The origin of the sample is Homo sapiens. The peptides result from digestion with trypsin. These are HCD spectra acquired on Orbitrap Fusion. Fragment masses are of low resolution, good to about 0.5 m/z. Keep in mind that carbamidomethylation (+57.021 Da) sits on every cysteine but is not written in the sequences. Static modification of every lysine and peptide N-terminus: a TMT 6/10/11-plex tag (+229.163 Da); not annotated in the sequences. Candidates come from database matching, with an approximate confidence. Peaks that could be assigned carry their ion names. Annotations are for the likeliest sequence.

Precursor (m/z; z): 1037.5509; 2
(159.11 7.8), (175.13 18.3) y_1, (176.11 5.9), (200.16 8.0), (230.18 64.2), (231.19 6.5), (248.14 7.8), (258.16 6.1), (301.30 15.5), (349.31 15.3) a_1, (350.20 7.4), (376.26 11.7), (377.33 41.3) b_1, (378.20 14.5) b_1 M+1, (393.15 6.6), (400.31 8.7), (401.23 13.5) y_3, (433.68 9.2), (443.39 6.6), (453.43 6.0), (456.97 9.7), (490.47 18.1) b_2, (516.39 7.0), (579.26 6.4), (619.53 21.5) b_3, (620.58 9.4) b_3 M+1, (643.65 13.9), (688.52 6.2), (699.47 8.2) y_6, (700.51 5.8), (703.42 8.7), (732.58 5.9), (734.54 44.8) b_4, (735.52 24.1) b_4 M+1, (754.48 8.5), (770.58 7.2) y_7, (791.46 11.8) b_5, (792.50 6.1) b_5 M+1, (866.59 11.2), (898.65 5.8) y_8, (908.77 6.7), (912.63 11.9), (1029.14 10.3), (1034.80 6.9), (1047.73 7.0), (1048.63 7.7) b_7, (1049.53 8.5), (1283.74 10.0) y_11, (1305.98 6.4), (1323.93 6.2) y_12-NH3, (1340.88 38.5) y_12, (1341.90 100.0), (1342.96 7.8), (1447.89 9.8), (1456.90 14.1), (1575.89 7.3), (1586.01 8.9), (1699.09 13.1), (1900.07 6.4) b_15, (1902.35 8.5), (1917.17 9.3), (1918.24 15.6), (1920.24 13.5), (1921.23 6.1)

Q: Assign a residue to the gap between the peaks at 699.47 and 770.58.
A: The interval measures 71.11 and matches alanine (A), residue mass 71.04.

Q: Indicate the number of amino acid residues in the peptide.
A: A total of 16 residues.

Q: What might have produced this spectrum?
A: FLEDGPCQQAAQVLIR
Match probability: 0.99

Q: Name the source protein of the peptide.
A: PH-interacting protein (PHIP, Q8WWQ0), residues 22 to 37.

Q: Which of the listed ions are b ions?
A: b1, b2, b3, b4, b5, b7 and b15.

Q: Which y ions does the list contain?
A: y1, y3, y6, y7, y8, y11 and y12.